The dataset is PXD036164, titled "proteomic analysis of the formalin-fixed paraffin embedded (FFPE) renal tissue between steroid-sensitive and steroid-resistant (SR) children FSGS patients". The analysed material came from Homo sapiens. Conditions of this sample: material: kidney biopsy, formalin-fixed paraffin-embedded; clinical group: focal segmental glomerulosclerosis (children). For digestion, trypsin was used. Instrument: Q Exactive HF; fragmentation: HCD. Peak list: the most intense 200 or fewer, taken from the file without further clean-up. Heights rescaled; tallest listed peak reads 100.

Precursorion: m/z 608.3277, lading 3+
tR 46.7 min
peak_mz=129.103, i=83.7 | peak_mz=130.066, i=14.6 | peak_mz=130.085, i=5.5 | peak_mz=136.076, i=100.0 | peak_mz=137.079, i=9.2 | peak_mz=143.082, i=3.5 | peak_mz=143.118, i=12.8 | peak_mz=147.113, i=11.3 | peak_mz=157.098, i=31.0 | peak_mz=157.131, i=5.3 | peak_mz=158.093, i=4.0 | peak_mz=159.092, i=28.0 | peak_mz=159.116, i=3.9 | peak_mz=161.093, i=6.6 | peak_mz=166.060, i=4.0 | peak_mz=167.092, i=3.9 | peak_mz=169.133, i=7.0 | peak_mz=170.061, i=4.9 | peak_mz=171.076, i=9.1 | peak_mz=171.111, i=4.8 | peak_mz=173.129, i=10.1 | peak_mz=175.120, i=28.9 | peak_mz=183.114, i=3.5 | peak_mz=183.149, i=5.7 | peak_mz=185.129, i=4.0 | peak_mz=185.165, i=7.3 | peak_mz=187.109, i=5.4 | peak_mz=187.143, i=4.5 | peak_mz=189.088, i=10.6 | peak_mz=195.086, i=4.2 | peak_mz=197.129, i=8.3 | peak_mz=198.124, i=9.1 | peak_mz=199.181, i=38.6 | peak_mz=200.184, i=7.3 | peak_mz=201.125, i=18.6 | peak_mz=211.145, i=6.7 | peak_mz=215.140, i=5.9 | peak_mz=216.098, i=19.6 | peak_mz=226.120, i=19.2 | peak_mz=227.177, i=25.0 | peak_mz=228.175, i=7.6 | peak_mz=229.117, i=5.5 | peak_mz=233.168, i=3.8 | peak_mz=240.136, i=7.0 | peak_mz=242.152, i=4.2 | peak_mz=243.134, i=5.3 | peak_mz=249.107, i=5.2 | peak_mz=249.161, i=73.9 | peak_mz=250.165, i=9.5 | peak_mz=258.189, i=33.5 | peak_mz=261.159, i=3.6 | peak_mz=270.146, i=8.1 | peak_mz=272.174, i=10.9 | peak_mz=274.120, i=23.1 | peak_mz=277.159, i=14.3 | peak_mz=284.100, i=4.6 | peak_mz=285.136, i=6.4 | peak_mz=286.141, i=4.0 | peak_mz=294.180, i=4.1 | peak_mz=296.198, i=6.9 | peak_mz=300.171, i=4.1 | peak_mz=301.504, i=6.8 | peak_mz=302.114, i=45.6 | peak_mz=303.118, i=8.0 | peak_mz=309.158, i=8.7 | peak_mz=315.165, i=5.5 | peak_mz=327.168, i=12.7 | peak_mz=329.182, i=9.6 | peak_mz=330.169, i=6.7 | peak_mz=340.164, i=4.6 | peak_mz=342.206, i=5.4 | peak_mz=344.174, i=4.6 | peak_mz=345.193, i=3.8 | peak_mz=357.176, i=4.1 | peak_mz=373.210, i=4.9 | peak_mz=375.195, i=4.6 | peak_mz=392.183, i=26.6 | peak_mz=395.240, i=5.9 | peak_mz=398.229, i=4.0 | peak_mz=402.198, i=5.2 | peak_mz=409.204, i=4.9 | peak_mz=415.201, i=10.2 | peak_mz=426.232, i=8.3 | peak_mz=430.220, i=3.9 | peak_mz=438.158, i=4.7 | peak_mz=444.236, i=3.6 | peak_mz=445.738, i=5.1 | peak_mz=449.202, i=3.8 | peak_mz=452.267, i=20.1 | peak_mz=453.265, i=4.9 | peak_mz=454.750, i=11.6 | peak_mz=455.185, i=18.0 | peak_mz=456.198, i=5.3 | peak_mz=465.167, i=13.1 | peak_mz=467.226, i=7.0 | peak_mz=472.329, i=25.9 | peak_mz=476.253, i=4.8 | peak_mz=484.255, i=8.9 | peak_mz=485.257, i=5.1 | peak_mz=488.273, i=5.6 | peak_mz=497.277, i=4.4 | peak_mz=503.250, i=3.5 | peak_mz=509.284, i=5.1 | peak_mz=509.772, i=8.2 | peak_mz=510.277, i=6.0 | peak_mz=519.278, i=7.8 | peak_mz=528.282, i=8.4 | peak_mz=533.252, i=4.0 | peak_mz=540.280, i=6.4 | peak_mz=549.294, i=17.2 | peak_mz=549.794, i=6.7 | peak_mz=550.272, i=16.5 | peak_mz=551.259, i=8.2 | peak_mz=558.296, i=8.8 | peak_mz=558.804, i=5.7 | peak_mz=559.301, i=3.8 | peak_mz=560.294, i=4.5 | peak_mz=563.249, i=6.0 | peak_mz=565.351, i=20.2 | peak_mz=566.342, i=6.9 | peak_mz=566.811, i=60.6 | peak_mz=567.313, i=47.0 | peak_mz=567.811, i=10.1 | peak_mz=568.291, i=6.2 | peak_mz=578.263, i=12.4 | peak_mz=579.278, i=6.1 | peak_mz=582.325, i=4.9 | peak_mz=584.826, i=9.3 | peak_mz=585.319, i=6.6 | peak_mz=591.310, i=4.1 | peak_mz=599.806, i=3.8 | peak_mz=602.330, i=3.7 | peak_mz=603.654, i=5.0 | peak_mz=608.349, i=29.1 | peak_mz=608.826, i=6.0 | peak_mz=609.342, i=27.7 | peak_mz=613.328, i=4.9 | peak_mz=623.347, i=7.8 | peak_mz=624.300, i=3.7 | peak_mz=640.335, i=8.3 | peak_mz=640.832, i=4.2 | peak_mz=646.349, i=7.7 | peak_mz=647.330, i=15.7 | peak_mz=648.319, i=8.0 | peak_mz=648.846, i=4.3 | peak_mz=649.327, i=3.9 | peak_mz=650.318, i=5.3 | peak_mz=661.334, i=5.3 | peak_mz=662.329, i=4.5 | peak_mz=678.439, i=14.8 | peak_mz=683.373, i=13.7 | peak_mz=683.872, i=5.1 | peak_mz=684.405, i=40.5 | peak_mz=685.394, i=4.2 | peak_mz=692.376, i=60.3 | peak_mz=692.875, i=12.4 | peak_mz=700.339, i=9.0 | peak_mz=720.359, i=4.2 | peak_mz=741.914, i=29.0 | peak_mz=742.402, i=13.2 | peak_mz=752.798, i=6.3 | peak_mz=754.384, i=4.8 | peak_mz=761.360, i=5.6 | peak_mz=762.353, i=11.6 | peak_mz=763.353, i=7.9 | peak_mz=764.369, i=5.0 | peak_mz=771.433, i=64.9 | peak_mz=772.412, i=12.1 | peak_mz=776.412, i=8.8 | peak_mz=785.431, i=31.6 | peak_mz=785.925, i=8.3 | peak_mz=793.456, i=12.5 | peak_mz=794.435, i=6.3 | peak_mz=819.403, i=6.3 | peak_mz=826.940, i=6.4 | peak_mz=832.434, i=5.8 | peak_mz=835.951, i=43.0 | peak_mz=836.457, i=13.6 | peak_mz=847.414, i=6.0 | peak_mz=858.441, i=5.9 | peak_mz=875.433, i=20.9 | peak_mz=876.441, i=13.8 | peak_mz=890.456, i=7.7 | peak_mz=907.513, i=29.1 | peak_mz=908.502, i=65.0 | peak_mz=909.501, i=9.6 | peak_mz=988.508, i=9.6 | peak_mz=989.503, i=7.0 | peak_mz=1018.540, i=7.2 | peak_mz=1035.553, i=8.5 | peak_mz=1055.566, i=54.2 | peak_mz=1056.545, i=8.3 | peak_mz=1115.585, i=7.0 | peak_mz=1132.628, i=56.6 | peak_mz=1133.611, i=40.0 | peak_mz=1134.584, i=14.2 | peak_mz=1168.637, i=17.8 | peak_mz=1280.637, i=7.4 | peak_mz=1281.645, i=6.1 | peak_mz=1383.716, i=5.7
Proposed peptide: none found